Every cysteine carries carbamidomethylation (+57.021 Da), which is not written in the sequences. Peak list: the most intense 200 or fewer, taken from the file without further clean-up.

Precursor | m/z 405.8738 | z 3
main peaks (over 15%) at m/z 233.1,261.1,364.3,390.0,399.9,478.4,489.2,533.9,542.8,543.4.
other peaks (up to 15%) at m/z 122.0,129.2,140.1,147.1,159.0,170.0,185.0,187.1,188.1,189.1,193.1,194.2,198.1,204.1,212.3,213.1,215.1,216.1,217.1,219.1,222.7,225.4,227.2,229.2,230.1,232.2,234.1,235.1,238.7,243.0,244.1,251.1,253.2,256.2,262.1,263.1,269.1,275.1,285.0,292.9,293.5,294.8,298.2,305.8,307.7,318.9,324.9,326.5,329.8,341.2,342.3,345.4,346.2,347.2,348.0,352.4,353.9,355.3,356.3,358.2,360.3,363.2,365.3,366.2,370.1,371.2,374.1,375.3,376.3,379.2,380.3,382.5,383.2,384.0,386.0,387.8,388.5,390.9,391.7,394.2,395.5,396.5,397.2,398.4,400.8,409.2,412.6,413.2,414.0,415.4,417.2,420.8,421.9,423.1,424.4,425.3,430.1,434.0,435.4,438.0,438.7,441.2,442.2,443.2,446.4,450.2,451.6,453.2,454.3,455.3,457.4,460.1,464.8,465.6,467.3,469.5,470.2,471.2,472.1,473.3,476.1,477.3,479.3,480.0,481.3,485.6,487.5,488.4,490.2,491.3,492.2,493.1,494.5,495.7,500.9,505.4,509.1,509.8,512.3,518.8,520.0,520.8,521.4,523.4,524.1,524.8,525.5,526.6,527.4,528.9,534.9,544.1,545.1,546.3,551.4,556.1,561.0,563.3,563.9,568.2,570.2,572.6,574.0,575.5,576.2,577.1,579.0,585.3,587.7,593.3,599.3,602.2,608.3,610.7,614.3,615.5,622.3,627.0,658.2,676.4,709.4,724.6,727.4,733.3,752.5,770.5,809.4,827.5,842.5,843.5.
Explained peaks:
- y4, 376.3
- y5 +T, 477.3
- y6 +H, 614.3
- y6^2, 307.7
- y7 +I, 727.4
- y7^2, 364.3
- y8^2 +D, 421.9
- y9^2 +I, 478.4
- y10^2 +E, 542.8
- b2 +ME, 261.1
- b3 +I, 374.1
- b4 +D, 489.2
- b6^2 +IH, 370.1
- y7-H2O^2, 355.3
- y9-H2O^2, 469.5
- y10-H2O^2, 533.9
- a2, 233.1
- parent-H2O^3, 399.9
- b3 iso1, 375.3
- b4 iso1, 490.2
- y6 iso1, 615.5
Candidate sequences:
#1 MEIDIHTTAGK (confidence 0.99)
Molecular formula: C51H86N14O18S
Theoretical neutral mass: 1214.5965 Da
Share of listed intensity explained: 63%
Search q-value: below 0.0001
Residues the ladder does not order: T8-K11

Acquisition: Organism of origin: Cutibacterium granulosum DSM 20700. Proteolytic enzyme: trypsin. Run on Orbitrap Fusion Lumos, fragmented with CID. Fragment m/z values are accurate only to about 0.5.